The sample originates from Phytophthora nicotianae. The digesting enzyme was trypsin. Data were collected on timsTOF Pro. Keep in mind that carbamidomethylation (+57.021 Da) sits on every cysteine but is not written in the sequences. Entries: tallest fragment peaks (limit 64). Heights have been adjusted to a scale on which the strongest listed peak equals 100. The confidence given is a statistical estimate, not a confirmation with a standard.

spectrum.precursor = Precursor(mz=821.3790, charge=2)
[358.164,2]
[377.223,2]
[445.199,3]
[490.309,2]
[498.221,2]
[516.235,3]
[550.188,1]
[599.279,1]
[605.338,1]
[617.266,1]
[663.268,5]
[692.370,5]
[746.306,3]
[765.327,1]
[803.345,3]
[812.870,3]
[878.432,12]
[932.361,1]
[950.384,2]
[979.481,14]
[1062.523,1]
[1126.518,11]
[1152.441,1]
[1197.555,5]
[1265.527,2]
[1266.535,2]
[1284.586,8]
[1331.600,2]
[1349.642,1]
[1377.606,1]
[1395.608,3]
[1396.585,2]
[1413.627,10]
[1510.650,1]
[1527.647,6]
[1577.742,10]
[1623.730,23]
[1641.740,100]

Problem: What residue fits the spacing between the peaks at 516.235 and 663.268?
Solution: The distance between the peaks is 147.033, which fits the residue mass of methionine (M) with oxidation, 147.035.

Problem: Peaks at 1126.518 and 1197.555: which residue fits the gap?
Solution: Gap of 71.037 observed, consistent with residue mass 71.037 for alanine (A).

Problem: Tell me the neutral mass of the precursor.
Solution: 1640.743 Da, from (m/z − 1.00728) × 2.

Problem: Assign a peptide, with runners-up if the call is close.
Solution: LDESAM(+15.99)TGESDLMVK
Confidence in the match: secure, 99%

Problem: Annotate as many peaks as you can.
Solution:
| m/z | ion |
|---|---|
| 358.16 | b_3 |
| 377.22 | y_3 |
| 445.20 | b_4 |
| 490.31 | y_4 |
| 498.22 | b_5-H2O |
| 516.24 | b_5 |
| 599.28 | y_11^2 |
| 605.34 | y_5 |
| 663.27 | b_6 |
| 692.37 | y_6 |
| 746.31 | b_7-H2O |
| 812.87 | prec-NH3^2 |
| 878.43 | y_8 |
| 932.36 | b_9-H2O |
| 950.38 | b_9 |
| 979.48 | y_9 |
| 1062.52 | y_10-CH4SO |
| 1126.52 | y_10 |
| 1152.44 | b_11 |
| 1197.56 | y_11 |
| 1265.53 | b_12 |
| 1266.54 | b_12 M+1 |
| 1284.59 | y_12 |
| 1395.61 | y_13-H2O |
| 1413.63 | y_13 |
| 1510.65 | y_14-H2O |
| 1641.74 | prec |